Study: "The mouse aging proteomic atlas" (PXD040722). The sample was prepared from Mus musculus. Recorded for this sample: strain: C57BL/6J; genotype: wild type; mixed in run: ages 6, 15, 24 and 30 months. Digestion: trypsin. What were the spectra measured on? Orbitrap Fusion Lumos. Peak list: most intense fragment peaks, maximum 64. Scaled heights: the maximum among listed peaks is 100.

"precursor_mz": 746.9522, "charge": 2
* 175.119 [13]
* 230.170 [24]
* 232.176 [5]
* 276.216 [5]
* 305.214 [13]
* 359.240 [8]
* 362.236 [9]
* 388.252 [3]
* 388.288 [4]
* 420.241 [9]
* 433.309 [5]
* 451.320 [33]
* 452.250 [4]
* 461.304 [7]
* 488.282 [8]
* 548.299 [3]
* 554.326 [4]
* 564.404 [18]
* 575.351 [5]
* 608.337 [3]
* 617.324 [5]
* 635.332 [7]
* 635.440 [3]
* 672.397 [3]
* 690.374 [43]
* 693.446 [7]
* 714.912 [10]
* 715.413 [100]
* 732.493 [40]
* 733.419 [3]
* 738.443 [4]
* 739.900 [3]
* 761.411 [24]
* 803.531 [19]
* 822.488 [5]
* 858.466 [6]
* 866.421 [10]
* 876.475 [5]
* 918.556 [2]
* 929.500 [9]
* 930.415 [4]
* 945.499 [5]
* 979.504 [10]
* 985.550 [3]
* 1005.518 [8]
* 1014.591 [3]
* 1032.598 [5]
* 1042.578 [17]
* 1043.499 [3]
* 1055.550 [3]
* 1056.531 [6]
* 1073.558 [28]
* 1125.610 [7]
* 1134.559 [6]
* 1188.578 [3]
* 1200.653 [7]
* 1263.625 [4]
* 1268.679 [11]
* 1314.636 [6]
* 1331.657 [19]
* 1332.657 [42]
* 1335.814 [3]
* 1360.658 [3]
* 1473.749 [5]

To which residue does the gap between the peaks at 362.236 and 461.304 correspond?
The peaks are 99.068 apart, matching valine (V) with residue mass 99.068.

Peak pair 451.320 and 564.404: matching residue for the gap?
Taking the difference yields 113.084, in agreement with leucine or isoleucine (L/I), residue mass 113.084.

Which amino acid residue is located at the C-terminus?
That is lysine (K).

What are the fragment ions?
b4 = 690.37, y4 = 732.49, y1 = 451.32, b5 = 761.41, y5 = 803.53, y2 = 564.40, b8 = 1042.58, tag ion = 305.21, b7 = 929.50, b1 = 362.24, b2 = 461.30, b6 = 858.47, a2 = 433.31, b3 = 575.35, y7 = 1032.60, precursor-NH3++ = 738.44, y3 = 635.44, a5 = 733.42, y7-H2O = 1014.59, y6 = 918.56

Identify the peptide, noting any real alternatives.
{"[+304.2071]-GVNDAPALK[+304.2071]": "high, 99%"}